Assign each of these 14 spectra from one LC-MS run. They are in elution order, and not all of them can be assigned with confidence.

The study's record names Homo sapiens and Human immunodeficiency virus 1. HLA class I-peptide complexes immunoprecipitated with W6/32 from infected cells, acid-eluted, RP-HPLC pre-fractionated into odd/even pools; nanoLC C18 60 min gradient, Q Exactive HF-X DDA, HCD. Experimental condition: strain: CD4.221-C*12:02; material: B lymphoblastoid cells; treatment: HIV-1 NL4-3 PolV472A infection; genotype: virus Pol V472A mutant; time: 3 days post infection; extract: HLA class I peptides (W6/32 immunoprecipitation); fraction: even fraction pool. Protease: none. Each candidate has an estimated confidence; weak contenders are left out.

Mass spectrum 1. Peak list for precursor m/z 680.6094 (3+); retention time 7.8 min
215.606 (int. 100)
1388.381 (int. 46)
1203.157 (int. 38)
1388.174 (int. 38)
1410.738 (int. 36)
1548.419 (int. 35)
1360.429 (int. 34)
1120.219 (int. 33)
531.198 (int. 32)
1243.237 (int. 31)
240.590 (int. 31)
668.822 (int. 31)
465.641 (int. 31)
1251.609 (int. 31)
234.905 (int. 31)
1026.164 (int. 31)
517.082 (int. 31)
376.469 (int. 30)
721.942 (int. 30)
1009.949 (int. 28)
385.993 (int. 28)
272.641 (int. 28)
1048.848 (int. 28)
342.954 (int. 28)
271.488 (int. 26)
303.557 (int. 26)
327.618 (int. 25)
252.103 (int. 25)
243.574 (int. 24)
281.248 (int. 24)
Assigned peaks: -
Top candidate: unassigned

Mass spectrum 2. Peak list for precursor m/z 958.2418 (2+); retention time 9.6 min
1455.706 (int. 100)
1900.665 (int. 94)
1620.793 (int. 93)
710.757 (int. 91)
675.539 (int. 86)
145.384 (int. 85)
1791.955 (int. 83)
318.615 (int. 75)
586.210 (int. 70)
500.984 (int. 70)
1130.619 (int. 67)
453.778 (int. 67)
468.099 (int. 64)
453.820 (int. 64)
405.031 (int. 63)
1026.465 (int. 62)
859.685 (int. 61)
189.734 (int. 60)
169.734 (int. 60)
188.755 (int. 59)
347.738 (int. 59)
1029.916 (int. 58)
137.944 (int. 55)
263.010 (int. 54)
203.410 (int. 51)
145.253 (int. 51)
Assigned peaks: -
Top candidate: not identified

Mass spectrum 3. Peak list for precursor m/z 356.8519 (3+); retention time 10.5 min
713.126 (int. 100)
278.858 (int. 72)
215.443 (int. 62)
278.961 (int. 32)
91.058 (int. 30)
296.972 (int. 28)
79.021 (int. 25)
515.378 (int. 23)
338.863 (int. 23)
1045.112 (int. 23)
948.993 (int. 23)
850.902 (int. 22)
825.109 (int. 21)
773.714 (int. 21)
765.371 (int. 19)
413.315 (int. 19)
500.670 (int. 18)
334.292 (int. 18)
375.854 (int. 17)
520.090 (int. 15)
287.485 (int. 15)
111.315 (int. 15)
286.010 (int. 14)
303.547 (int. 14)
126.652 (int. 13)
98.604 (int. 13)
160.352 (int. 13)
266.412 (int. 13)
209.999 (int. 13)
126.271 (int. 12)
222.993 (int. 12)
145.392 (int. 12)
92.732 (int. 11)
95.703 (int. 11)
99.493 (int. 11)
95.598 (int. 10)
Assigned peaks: -
Top candidate: no peptide assigned

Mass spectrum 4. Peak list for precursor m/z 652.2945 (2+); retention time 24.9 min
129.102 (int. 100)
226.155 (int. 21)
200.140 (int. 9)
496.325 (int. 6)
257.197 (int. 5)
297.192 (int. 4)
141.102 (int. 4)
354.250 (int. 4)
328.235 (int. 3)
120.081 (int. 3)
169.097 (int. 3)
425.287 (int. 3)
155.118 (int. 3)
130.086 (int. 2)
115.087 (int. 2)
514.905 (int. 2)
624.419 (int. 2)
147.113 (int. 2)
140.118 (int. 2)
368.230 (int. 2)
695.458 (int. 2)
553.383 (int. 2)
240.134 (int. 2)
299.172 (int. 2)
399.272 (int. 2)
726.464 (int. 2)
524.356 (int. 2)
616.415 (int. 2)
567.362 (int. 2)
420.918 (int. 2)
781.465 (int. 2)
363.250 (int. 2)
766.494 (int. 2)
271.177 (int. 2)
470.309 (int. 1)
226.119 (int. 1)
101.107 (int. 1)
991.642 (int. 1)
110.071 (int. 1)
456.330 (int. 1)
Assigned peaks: -
Top candidate: none found

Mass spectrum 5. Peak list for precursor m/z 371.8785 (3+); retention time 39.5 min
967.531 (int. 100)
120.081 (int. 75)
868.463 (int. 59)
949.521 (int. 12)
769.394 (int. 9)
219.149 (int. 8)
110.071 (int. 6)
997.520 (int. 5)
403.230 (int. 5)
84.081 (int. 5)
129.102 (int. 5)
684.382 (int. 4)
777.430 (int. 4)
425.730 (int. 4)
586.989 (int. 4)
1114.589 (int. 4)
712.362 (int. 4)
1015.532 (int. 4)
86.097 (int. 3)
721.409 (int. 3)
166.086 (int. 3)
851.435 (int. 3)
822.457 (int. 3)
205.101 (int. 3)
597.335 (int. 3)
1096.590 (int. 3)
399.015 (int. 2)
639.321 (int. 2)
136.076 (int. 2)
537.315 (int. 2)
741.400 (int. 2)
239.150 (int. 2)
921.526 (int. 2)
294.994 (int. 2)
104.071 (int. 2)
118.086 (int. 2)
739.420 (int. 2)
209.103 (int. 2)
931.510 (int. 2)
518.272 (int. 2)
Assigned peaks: -
Top candidate: not identified

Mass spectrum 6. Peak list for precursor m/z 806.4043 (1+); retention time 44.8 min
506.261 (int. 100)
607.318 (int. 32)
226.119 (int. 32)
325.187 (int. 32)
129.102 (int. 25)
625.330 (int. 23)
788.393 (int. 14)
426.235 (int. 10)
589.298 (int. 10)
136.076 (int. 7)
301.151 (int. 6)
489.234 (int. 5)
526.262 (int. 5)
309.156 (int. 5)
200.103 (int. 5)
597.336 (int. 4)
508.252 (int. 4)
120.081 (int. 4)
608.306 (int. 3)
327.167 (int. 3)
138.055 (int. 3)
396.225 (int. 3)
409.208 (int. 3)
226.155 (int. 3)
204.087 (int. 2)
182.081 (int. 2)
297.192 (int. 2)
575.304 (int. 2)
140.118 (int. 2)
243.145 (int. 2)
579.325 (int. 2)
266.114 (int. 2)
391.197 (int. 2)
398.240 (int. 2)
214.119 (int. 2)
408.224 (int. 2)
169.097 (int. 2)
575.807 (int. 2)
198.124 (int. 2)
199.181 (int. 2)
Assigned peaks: immonium Y = 136.08, y_1 = 182.08, int. PQ-CO = 198.12, int. PQ = 226.12, b_3 = 301.15, int. PQV = 325.19, y_3-H2O = 391.20, y_3 = 409.21, y_4-NH3 = 489.23, y_4 = 506.26, b_5-H2O = 508.25, b_5 = 526.26, a_6 = 597.34, b_6-H2O = 607.32, b_6-NH3 = 608.31, b_6 = 625.33, precursor-H2O = 788.39
Top candidate: KGDPQVY
Confidence in the match: likely
Could also be: GSVGPQVY (unlikely)

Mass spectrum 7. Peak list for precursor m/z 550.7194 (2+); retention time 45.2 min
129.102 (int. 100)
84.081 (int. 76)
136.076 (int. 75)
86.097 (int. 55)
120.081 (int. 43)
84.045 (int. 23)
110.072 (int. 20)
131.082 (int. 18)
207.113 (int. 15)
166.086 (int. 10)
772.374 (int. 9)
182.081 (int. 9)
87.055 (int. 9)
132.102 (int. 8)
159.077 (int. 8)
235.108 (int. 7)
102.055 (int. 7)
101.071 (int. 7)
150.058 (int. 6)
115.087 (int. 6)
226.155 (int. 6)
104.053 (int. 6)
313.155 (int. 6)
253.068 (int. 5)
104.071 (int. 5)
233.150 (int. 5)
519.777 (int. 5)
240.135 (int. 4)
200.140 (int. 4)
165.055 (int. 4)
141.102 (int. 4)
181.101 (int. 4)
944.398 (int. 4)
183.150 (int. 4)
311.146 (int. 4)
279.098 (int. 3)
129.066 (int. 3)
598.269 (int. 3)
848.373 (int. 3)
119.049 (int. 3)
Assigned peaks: -
Top candidate: unidentified

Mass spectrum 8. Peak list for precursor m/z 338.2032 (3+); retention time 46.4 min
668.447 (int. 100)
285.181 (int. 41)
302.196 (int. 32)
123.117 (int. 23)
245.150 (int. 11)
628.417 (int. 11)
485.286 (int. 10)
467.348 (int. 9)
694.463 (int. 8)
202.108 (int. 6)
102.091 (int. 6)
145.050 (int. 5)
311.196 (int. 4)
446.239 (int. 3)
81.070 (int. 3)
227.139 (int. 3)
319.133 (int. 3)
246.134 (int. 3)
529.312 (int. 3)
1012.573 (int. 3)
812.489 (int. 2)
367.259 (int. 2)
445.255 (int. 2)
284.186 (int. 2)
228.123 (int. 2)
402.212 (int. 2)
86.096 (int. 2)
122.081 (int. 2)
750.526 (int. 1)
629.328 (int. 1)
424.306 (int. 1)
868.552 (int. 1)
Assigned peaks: -
Top candidate: unidentified

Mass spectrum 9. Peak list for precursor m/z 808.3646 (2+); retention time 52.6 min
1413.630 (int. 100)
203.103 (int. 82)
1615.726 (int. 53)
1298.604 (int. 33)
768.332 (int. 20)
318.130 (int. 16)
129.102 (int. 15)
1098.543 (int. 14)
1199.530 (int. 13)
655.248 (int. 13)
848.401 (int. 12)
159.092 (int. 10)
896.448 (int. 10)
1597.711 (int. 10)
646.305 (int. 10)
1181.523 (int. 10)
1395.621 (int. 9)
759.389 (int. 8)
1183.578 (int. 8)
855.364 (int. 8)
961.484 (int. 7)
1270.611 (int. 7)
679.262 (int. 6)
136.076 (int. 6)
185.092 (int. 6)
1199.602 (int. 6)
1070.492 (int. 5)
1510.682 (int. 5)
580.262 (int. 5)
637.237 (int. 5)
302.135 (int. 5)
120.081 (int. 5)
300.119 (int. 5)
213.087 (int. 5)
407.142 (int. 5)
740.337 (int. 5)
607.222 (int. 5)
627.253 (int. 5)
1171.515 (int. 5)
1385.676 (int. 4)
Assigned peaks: -
Top candidate: unassigned

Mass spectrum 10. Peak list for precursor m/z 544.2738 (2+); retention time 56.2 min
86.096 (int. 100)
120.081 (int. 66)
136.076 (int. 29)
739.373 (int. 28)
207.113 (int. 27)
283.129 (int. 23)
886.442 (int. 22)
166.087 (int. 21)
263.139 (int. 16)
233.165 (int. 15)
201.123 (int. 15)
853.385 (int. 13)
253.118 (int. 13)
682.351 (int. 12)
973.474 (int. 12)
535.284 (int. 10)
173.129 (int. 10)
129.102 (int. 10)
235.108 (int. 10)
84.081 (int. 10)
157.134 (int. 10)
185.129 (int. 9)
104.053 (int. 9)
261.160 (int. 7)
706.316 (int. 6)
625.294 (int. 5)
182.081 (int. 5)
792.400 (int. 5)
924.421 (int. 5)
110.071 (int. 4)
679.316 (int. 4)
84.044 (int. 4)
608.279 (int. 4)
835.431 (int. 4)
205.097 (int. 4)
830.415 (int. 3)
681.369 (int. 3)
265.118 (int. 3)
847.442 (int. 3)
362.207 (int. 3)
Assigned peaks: immonium L/I = 86.10, immonium H = 110.07, immonium F = 120.08, a_2 = 157.13, y_1 = 166.09, int. LS-CO = 173.13, b_2 = 185.13, int. LS = 201.12, y_2-H2O = 235.11, y_2 = 253.12, b_6 = 625.29, b_8 = 835.43
Top candidate: IASDHTPLSF
Confidence in the match: likely

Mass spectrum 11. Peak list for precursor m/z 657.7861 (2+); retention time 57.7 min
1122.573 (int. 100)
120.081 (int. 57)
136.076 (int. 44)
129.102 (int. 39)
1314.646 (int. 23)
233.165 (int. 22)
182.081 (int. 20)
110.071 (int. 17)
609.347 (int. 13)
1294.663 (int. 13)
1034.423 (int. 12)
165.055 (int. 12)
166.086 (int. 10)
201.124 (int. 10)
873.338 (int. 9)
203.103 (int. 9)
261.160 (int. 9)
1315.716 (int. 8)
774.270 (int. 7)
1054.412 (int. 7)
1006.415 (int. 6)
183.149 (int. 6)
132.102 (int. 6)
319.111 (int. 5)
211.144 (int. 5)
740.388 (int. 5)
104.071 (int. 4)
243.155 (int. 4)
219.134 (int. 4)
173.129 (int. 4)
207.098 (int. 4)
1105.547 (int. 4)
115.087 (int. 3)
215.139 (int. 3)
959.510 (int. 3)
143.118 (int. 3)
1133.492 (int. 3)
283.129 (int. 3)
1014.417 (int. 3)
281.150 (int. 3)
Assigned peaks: immonium H = 110.07, immonium F = 120.08, immonium Y = 136.08, y_1 = 182.08, a_2 = 233.17, b_2 = 261.16, y_2 = 281.15, y_8-H2O = 873.34, b_9 = 1034.42, y_9 = 1054.41, b_10 = 1133.49
Top candidate: FLYGDHDGEVY
Confidence in the match: likely

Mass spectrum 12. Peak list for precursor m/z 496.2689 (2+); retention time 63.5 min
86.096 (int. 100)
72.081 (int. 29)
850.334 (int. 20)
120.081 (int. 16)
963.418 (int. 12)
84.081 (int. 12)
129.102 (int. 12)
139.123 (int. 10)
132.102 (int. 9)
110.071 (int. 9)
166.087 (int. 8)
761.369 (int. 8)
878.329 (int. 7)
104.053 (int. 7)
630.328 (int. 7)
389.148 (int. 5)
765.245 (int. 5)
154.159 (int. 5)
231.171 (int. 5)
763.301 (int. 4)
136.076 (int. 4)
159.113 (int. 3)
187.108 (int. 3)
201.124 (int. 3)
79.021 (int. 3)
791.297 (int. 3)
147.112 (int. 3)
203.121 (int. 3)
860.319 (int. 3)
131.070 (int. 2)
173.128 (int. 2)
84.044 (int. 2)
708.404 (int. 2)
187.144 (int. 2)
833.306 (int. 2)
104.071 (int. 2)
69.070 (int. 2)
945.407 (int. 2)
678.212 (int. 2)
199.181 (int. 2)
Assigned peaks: immonium V = 72.08, immonium K-NH3 = 84.08, immonium L/I = 86.10, immonium M = 104.05, y_1 = 132.10, y_2 = 231.17, b_6 = 630.33, b_7 = 761.37
Top candidate: KCIDAVMVL
Confidence in the match: possible
Could also be: KEWVSMVL (unlikely)

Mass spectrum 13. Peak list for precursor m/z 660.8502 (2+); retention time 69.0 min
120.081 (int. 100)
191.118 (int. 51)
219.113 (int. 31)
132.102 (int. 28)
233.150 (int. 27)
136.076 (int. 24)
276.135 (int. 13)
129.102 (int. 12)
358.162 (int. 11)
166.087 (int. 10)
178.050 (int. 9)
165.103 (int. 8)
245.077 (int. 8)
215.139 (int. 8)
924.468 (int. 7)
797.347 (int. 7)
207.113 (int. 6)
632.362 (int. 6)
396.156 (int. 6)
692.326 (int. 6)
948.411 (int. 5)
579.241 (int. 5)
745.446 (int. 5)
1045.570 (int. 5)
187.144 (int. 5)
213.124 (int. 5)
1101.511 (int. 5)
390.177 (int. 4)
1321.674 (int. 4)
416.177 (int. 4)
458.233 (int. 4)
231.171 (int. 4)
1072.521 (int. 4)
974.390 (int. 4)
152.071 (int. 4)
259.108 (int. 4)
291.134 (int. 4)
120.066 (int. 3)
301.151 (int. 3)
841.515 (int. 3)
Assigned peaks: immonium F = 120.08, y_1 = 132.10, y_2 = 231.17, b_2-NH3 = 259.11, b_2 = 276.14, int. KDG = 301.15, b_3 = 390.18, y_6 = 632.36, y_7 = 745.45, y_9 = 1045.57, b_9-H2O = 1072.52
Top candidate: FQNWLKDGTVL
Confidence in the match: confident
Chemical formula: C62H93N15O17; Monoisotopic mass: 1319.6874 Da; Explained intensity: 38%; Order not shown by the fragments: F1-Q2, K6-T9

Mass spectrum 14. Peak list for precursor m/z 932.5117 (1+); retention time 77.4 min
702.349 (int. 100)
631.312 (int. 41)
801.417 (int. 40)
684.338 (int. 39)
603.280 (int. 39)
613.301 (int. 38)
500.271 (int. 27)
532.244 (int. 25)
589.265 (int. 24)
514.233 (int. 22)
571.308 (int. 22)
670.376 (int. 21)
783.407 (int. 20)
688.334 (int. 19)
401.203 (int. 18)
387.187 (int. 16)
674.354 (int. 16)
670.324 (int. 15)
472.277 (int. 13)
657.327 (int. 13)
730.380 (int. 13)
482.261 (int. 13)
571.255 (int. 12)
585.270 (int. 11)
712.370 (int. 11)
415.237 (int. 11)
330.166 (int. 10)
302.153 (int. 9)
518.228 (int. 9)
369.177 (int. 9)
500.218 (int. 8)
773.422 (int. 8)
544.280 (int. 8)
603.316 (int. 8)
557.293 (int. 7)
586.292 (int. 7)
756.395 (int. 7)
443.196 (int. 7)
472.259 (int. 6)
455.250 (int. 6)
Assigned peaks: int. MAV = 302.15, int. SEI = 330.17, b_4-H2O = 369.18, b_4 = 387.19, int. ASEI = 401.20, y_4-H2O = 415.24, a_5 = 472.28, b_5-H2O = 482.26, b_5 = 500.27, a_6 = 603.32, b_6-H2O = 613.30, b_6 = 631.31, a_7 = 674.35, b_7-H2O = 684.34, b_7 = 702.35, a_8 = 773.42, b_8-H2O = 783.41, b_8 = 801.42
Top candidate: VASEIMAVL
Confidence in the match: probable
Chemical formula: C41H73N9O13S; Monoisotopic mass: 931.5049 Da; Explained intensity: 58%; Order not shown by the fragments: V1-E4